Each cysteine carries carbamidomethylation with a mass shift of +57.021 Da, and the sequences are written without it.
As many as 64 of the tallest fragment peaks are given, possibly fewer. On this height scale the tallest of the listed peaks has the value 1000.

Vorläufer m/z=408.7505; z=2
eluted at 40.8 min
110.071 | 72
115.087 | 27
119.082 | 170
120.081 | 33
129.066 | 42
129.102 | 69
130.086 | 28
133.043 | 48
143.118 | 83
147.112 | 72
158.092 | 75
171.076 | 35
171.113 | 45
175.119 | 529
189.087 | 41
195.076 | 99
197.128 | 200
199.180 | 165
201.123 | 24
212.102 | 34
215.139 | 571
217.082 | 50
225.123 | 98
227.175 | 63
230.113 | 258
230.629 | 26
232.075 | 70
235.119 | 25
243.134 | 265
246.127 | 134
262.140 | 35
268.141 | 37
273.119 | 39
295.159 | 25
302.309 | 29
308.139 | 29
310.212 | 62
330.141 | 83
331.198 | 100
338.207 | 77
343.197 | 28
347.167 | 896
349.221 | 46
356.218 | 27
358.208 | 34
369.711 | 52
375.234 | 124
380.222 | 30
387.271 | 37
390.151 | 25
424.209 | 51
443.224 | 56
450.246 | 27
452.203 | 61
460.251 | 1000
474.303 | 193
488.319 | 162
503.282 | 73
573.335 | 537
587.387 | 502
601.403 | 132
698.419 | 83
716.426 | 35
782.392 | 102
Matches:
  TQLVSLR - 95%
Elemental formula: C35H65N11O11
Share of listed intensity explained: 23%
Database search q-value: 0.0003
Measured neutral mass: 815.486 Da
Stretches of unproven order: T1-Q2, S5-L6
Assigned peaks:
158.09,y1-NH3+
175.12,y1+
212.10,b2-H2O+
230.11,b2+
343.20,b3+
349.22,y6-H2O++
358.21,y3-NH3+
375.23,y3+
474.30,y4+
587.39,y5+
698.42,y6-NH3+

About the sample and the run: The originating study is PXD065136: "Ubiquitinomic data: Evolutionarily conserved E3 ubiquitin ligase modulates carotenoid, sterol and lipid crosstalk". The origin of the sample is Phaffia rhodozyma. Conditions of this sample: strain: CBS 6938; material: cells; time: 12 h culture; extract: K-ε-GG ubiquitin remnant peptide enrichment. The enzyme used for digestion was trypsin. Note that the data were acquired on Q Exactive HF-X with HCD fragmentation.